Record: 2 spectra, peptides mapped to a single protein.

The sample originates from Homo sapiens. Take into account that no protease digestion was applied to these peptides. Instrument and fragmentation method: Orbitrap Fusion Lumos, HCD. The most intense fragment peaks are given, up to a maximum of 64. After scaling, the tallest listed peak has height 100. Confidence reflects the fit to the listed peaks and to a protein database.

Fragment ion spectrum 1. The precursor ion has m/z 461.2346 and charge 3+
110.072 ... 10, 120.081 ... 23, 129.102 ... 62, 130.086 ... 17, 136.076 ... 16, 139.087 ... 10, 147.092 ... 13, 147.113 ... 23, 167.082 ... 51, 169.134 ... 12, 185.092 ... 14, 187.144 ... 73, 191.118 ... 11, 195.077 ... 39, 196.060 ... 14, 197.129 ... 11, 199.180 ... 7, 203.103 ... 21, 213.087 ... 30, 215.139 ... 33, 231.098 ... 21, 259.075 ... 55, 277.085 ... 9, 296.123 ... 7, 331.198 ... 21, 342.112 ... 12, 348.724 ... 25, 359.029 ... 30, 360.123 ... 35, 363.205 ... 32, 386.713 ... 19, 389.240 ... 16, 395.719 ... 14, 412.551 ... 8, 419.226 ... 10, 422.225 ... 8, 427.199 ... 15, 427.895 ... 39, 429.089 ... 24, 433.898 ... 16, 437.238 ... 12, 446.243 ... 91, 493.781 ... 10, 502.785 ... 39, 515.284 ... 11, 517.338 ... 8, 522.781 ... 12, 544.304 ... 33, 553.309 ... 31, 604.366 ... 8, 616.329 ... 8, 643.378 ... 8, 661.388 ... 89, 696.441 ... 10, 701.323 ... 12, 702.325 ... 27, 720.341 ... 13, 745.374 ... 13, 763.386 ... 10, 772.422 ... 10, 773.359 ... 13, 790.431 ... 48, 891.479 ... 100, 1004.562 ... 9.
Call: EM(ox)TLTEGSKLEK - near certain
Fragment assignments: 129.102 y1-H2O | 130.086 y1-NH3 | 147.113 y1 | 187.144 internal-TL-CO | 197.129 internal-TL-H2O | 203.103 internal-TE-CO | 213.087 b2-CH4SO | 215.139 internal-TL | 231.098 internal-TE | 259.075 b2-H2O | 277.085 b2 | 331.198 y6²⁺ | 360.123 b3-H2O | 386.713 y7-H2O²⁺ | 389.240 y3 | 395.719 y7²⁺ | 437.238 y8-H2O²⁺ | 446.243 y8²⁺ | 493.781 y9-H2O²⁺ | 502.785 y9²⁺ | 517.338 y4 | 544.304 y10-H2O²⁺ | 553.309 y10²⁺ | 604.366 y5 | 643.378 y6-H2O | 661.388 y6 | 772.422 y7-H2O | 790.431 y7 | 891.479 y8 | 1004.562 y9

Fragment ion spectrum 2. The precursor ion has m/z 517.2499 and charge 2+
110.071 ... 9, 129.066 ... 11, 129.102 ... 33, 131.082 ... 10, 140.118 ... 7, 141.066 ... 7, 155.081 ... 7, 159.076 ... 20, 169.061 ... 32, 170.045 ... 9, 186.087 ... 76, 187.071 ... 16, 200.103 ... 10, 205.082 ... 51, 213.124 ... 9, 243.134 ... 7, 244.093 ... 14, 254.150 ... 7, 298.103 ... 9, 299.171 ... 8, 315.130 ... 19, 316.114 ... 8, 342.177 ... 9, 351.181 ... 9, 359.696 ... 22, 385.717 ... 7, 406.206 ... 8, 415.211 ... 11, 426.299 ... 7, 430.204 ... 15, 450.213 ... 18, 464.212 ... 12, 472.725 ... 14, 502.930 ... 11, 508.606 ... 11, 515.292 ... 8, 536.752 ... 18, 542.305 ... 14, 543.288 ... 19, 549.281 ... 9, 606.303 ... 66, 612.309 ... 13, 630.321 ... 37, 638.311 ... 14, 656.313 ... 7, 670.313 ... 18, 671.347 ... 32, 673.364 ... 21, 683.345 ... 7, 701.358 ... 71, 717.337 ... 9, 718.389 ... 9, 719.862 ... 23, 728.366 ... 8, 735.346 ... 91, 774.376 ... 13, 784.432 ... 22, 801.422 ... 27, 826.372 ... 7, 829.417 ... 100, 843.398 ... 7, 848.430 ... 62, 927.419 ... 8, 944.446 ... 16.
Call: TGDRISAQDA - near certain
Fragment assignments: 131.082 a2 | 141.066 b2-H2O | 159.076 b2 | 187.071 y2-H2O | 205.082 y2 | 315.130 y3-H2O | 316.114 y3-NH3 | 342.177 b7-H2O²⁺ | 351.181 b7²⁺ | 406.206 b8-H2O²⁺ | 415.211 b8²⁺ | 430.204 b4 | 464.212 b9-NH3²⁺ | 472.725 b9²⁺ | 515.292 a5 | 543.288 b5 | 612.309 b6-H2O | 630.321 b6 | 673.364 a7 | 683.345 b7-H2O | 701.358 b7 | 801.422 a8 | 829.417 b8 | 927.419 b9-NH3 | 944.446 b9

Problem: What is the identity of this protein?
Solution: Enoyl-CoA hydratase, mitochondrial (ECHS1, P30084).

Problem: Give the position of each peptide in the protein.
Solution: TGDRISAQDA (194-203), EMTLTEGSKLEK (249-260).

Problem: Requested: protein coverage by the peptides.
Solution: A total of 22 of 290 residues (8%).